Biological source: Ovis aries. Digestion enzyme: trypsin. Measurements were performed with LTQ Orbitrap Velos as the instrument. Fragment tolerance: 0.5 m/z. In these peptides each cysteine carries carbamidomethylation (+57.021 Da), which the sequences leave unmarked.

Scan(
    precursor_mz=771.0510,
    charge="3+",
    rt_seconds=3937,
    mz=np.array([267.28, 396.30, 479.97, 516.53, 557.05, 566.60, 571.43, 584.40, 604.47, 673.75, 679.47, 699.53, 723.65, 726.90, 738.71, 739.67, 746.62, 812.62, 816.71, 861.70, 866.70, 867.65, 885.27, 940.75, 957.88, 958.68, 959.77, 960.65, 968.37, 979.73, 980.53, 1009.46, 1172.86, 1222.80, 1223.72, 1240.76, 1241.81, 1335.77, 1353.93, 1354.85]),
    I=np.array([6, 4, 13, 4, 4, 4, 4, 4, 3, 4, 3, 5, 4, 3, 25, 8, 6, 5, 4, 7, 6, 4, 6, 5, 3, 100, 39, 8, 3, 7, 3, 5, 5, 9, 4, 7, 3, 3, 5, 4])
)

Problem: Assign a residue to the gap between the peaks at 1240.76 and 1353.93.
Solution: The residue matching the gap of 113.17 is leucine or isoleucine (L/I), residue mass 113.08.

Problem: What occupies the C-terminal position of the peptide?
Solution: Residue: lysine (K).

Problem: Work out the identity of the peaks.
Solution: y(4) 516.53, y(6) 746.62, y(7) 861.70, y(8) 958.68, y(8) 2+ 479.97, y(10) 1172.86, y(14) 2+ 816.71, y(15) 2+ 885.27, y(17) 2+ 1009.46, b(3) 396.30, b(7) 866.70, b(8) 979.73, b(10) 1240.76, b(11) 1353.93, y(8)-H2O 940.75, b(10)-H2O 1222.80, b(11)-H2O 1335.77, a(2) 267.28, b(7) iso1 867.65, y(8) iso1 959.77, b(10)-H2O iso1 1223.72, b(10) iso1 1241.81, b(11) iso1 1354.85

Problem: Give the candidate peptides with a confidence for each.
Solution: FFTFHADICTLPDTEKQIK (prob. 99%)

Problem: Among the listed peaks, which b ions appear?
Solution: b3, b7, b8, b10 and b11.

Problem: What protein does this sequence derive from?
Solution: Albumin (ALB, P14639), residues 529 to 547 (other genes whose proteins hold it: 1).

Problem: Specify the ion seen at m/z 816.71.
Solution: m/z: 816.71 | Ion: y(14) 2+ | Description: the last 14 residues (ADICTLPDTEKQIK), charge 2+